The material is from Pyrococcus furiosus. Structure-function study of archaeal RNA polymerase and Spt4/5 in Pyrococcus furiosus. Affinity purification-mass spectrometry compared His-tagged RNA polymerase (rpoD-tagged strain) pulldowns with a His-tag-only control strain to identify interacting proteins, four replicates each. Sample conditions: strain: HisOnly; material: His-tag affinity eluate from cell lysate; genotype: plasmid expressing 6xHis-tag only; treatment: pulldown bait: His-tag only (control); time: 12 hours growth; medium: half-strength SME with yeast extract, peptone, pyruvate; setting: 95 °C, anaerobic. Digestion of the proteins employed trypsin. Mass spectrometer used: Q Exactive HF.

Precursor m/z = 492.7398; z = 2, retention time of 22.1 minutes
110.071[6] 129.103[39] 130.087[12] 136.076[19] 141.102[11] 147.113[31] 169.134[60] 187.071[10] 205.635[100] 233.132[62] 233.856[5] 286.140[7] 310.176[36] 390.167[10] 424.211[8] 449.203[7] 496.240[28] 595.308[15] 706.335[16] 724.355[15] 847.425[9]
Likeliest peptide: M[Oxidation]IEVGEYK (confidence 0.99)
PTMs: oxidation on M1
Intensity explained: 61%
Bond coverage: 5 of 7
Order not shown by the fragments: M1-I2, G5-E6
Annotated peaks:
| m/z | ion |
|---|---|
| 233.13 | a2 |
| 129.10 | y1-H2O |
| 310.18 | y2 |
| 147.11 | y1 |
| 496.24 | y4 |
| 136.08 | imm Y |
| 706.34 | y6-H2O |
| 595.31 | y5 |
| 724.36 | y6 |
| 130.09 | y1-NH3 |
| 187.07 | GE internal |
| 390.17 | b3 |
| 286.14 | EVG internal |
| 449.20 | VGEY internal |